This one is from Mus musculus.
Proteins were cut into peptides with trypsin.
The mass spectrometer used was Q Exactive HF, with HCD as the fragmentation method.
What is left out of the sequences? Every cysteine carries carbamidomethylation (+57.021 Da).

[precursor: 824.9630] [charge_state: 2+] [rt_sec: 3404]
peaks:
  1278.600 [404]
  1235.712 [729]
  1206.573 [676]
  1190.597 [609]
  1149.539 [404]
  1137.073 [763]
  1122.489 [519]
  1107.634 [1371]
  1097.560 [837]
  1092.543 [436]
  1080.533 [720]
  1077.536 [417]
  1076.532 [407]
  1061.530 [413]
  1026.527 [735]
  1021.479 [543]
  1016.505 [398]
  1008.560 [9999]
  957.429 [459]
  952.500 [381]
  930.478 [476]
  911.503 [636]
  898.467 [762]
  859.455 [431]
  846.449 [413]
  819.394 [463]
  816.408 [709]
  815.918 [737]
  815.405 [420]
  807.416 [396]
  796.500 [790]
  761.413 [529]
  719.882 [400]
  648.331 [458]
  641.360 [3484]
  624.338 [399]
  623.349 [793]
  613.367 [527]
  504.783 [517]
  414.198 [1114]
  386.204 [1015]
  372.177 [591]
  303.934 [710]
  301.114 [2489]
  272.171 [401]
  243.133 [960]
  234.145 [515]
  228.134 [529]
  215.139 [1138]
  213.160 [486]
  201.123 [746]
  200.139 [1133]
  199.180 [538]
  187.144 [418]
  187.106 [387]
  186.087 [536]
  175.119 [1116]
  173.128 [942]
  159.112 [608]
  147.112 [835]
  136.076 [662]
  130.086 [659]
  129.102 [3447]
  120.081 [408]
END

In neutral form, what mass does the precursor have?
It comes to 1647.911 Da, via (m/z − 1.00728) × 2.

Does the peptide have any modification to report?
No reportable modification.

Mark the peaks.
120.081 = F immonium, 175.119 = y1, 186.087 = b2, 301.114 = b3, 386.204 = a4, 414.198 = b4, 504.783 = y9^2, 613.367 = a6, 623.349 = b6-H2O, 624.338 = b6-NH3, 641.360 = b6, 911.503 = y8, 1008.560 = y9, 1107.634 = y10

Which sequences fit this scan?
1. GQDIKVPPPLPQFGR | 99%
Probably mixed in: LVLEVAQHLGESTVR (2+), giving 213.160 = b2, 648.331 = y6, 761.413 = y7, 898.467 = y8, 1026.527 = y9, 1097.560 = y10